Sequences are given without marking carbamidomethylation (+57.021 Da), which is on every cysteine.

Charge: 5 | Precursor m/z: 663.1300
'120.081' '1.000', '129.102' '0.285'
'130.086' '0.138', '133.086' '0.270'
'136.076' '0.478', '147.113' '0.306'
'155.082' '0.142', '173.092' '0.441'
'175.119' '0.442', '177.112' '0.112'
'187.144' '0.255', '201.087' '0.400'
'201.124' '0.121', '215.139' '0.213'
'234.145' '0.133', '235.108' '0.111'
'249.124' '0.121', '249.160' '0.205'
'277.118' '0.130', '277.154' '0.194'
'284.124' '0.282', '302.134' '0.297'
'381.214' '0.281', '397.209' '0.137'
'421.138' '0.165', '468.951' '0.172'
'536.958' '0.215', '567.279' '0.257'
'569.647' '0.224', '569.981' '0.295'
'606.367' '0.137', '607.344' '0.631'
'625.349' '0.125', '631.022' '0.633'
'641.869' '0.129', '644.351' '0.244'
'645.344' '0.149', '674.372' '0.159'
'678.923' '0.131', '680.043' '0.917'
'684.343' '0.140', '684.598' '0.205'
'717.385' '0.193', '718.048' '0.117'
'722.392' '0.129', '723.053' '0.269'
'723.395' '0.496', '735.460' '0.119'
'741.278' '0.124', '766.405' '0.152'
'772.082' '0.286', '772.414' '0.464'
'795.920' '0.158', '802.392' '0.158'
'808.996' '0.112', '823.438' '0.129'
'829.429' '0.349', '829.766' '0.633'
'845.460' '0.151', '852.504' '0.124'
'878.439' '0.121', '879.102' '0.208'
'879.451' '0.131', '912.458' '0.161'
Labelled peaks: {"y1+": 175.119, "y13+++": 569.647, "y14+++": 607.344, "y15+++": 631.022, "y16+++": 680.043, "y17+++": 723.053, "y18+++": 772.082, "y20+++": 829.429, "y21+++": 878.439, "b2+": 201.087, "b3+": 302.134, "y11-NH3++": 722.392, "y12-NH3++": 795.920, "y13-NH3++": 845.460, "b3-H2O+": 284.124, "b4-H2O+": 397.209, "a2+": 173.092, "int(TL-CO)": 187.144, "int(TL)": 215.139, "int(FE-CO)": 249.124, "int(LY-CO)": 249.160, "int(FE)": 277.118, "int(LY)": 277.154, "int(TM(+15.99)GD)": 421.138, "Imm-F": 120.081, "Imm-Y": 136.076, "y13+++ 13C": 569.981, "y18+++ 13C": 772.414, "y20+++ 13C": 829.766}
Possible identities:
1. AETLYTM(+15.99)GDFEFALVFYHRGYKLRPDR | 0.90
Chemical formula: C153H223N39O42S | Theoretical neutral mass: 3310.6234 Da | Precursor mass error: -2.9 ppm | Matched intensity: 62% | Bond coverage: 11 of 26 | Source protein: Outer dynein arm-docking complex subunit 4 (ODAD4, Q96NG3) | Species: Homo sapiens | Precursor neutral mass: 3310.614 Da | Stretches of unproven order: A1-E2, L4-T6, G8-D9, V15-D26

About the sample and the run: Organism(s): Homo sapiens. enzyme=trypsin. These are HCD spectra.